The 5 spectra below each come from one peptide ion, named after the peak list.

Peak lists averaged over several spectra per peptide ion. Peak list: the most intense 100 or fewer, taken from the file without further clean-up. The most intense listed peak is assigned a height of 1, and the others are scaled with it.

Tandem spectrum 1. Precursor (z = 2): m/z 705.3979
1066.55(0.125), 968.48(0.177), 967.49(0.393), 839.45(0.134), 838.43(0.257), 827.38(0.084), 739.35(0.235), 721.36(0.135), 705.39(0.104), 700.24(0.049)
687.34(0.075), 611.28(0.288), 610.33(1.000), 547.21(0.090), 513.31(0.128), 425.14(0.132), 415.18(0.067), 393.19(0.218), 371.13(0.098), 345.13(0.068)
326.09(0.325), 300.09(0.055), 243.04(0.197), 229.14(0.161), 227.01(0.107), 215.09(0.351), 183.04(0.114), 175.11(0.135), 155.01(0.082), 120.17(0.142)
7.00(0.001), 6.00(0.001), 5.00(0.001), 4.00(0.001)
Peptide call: ELTVEVEPPVVAK (prob. 99%)
Explained peaks: 610.33 -> y(6)+, 967.49 -> y(9)+, 215.09 -> a(2)+, 326.09 -> b(3)-H2O+, 611.28 -> y(6)+ M+1, 838.43 -> y(8)+, 739.35 -> y(7)+, 243.04 -> b(2)+, 968.48 -> y(9)+ M+1, 721.36 -> y(7)-H2O+, 839.45 -> y(8)+ M+1, 425.14 -> b(4)-H2O+, 513.31 -> y(5)+, 1066.55 -> y(10)+, 415.18 -> a(4)+, 300.09 -> y(3)-NH3+

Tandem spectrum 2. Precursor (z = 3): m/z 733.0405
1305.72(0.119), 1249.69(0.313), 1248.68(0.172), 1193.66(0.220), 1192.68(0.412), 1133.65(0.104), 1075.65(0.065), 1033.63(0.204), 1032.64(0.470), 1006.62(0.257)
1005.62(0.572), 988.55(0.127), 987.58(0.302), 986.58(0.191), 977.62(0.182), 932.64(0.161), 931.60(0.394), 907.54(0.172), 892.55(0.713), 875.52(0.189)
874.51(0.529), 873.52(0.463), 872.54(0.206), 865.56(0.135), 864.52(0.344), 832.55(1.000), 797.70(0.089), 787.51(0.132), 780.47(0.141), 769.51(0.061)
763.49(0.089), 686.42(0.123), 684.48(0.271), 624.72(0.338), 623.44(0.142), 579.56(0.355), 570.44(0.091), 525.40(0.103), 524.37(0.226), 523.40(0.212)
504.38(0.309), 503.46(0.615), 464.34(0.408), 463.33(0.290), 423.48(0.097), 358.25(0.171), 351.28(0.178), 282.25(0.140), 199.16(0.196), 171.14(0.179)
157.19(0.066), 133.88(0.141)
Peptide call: DSHRPWLLC[Carbamidomethyl]TVTQVEEVK (prob. 90%)
Explained peaks: 832.55 -> y(7)+, 892.55 -> b(7)+, 503.46 -> b(8)++, 1005.62 -> b(8)+, 874.51 -> b(7)-H2O+, 1032.64 -> y(9)+, 1192.68 -> y(10)+, 931.60 -> y(8)+, 864.52 -> a(7)+, 504.38 -> y(4)+, 987.58 -> b(8)-H2O+, 684.48 -> b(17)+++, 1006.62 -> b(8)+ M+1, 1193.66 -> y(10)+ M+1, 1033.63 -> y(9)+ M+1, 977.62 -> a(8)+, 1248.68 -> b(10)-H2O+, 358.25 -> y(3)-NH3+, 932.64 -> y(8)+ M+1, 1305.72 -> y(11)+

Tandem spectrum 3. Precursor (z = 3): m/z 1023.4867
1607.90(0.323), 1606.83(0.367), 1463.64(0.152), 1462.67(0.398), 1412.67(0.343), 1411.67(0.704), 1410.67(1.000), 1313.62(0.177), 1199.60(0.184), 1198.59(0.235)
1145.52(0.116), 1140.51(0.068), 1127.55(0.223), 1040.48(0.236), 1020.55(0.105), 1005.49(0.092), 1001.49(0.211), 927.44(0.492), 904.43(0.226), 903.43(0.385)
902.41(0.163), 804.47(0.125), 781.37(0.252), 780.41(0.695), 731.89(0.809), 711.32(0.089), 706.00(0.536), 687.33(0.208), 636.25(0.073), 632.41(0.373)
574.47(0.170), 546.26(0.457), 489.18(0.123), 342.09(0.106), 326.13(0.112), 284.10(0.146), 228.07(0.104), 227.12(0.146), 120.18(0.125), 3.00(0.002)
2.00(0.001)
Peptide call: DQDGHGTHTAATAAGAPVPDASLFGYASGVAR (prob. 90%)
Explained peaks: 1410.67 -> y(14)+, 731.89 -> b(16)++, 1411.67 -> y(14)+ M+1, 780.41 -> y(8)+, 706.00 -> y(14)++, 927.44 -> y(9)+, 546.26 -> b(11)++, 1462.67 -> b(16)+, 903.43 -> y(19)++, 632.41 -> b(13)++, 1606.83 -> y(16)+, 1607.90 -> y(16)+ M+1, 781.37 -> y(8)+ M+1, 1040.48 -> y(10)+, 1198.59 -> y(12)+, 1127.55 -> y(11)+, 687.33 -> b(15)-H2O++, 1199.60 -> y(12)+ M+1, 1313.62 -> y(13)+, 1463.64 -> b(16)+ M+1, 227.12 -> b(2)-NH3+, 120.18 -> Imm-F, 489.18 -> y(5)+, 1145.52 -> b(24)++, 342.09 -> b(3)-NH3+, 1020.55 -> b(10)+, 711.32 -> b(7)+

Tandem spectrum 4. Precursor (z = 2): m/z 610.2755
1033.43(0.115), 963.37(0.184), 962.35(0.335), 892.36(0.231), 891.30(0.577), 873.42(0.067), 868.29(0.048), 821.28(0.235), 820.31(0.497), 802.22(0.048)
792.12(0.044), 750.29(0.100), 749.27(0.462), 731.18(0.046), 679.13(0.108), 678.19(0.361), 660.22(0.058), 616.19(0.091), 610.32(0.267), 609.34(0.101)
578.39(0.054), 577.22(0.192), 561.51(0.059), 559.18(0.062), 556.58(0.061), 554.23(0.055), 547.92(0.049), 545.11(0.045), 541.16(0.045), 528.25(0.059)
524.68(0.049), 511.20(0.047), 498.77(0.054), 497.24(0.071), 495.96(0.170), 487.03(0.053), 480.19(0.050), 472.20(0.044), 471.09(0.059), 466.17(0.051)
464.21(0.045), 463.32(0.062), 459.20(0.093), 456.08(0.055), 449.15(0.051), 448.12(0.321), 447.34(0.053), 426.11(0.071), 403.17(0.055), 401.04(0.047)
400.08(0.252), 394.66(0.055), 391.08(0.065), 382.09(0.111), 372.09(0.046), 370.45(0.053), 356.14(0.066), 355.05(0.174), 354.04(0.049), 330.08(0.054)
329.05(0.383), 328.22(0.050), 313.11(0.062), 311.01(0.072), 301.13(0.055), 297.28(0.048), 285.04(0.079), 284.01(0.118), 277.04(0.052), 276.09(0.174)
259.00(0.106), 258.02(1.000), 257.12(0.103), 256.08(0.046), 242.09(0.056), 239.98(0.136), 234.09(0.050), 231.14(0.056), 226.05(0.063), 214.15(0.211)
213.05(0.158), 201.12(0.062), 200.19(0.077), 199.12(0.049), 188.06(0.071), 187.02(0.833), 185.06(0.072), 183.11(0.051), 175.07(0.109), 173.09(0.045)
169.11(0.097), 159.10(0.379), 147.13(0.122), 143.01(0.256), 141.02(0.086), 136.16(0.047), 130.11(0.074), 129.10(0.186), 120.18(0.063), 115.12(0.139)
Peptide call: DAAAAAATEGDEK (prob. 99%)
Explained peaks: 258.02 -> b(3)+, 187.02 -> b(2)+, 891.30 -> y(9)+, 820.31 -> y(8)+, 749.27 -> y(7)+, 329.05 -> b(4)+, 159.10 -> a(2)+, 678.19 -> y(6)+, 962.35 -> y(10)+, 448.12 -> y(4)+, 400.08 -> b(5)+, 821.28 -> y(8)+ M+1, 892.36 -> y(9)+ M+1, 577.22 -> y(5)+, 129.10 -> y(1)-H2O+, 963.37 -> y(10)+ M+1, 276.09 -> y(2)+, 239.98 -> b(3)-H2O+, 147.13 -> y(1)+, 1033.43 -> y(11)+, 382.09 -> b(5)-H2O+, 679.13 -> y(6)+ M+1, 750.29 -> y(7)+ M+1, 169.11 -> b(2)-H2O+, 311.01 -> b(4)-H2O+, 391.08 -> y(3)+, 559.18 -> y(5)-H2O+, 471.09 -> b(6)+, 660.22 -> y(6)-H2O+, 301.13 -> a(4)+, 578.39 -> y(5)+ M+1, 449.15 -> y(4)+ M+1, 802.22 -> y(8)-H2O+, 401.04 -> b(5)+ M+1, 372.09 -> a(5)+, 731.18 -> y(7)-H2O+

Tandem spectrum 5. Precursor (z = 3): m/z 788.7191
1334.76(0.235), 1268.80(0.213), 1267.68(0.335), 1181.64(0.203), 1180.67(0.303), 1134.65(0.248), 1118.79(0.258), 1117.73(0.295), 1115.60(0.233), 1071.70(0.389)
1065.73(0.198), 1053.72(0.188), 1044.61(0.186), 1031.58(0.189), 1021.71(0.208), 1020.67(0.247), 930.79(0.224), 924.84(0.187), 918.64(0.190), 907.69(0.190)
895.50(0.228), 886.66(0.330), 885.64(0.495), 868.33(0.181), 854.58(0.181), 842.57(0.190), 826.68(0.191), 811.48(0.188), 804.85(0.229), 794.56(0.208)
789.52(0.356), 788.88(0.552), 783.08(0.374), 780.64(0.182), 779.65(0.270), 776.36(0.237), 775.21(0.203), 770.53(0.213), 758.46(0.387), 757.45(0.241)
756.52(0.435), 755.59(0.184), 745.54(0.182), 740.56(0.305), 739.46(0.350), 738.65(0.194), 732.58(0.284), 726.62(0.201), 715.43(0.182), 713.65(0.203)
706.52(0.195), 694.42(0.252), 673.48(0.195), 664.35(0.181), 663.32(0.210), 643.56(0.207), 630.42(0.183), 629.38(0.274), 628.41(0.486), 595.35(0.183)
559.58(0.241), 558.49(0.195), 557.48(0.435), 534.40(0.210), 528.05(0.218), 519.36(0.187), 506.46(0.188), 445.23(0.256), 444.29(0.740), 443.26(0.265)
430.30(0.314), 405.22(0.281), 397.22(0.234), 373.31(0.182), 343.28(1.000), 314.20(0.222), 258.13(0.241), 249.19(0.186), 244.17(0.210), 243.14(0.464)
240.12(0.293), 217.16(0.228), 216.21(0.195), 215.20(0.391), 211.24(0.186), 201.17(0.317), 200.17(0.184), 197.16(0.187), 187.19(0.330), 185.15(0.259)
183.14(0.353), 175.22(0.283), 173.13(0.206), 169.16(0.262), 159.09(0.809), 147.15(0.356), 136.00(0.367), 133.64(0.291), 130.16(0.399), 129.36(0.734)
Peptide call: EKFEELC[Carbamidomethyl]EDLWEQALTPVK (prob. 99%)
Explained peaks: 343.28 -> y(3)+, 159.09 -> Imm-W, 444.29 -> y(4)+, 885.64 -> y(8)+, 628.41 -> y(6)+, 557.48 -> y(5)+, 756.52 -> y(7)+, 1071.70 -> y(9)+, 758.46 -> b(6)-H2O+, 783.08 -> p-H2O+++, 147.15 -> y(1)+, 886.66 -> y(8)+ M+1, 1180.67 -> b(9)+, 405.22 -> b(3)+, 443.26 -> y(8)++, 445.23 -> y(4)+ M+1, 757.45 -> y(7)+ M+1, 258.13 -> b(2)+, 776.36 -> b(6)+, 804.85 -> b(12)++, 895.50 -> b(14)-H2O++, 534.40 -> b(4)+, 663.32 -> b(5)+, 1181.64 -> b(9)+ M+1, 558.49 -> y(5)+ M+1

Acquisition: Sample source (organism): Zea mays. The spectra were recorded with HCD fragmentation. MS2 resolution: low (0.5 m/z tolerance).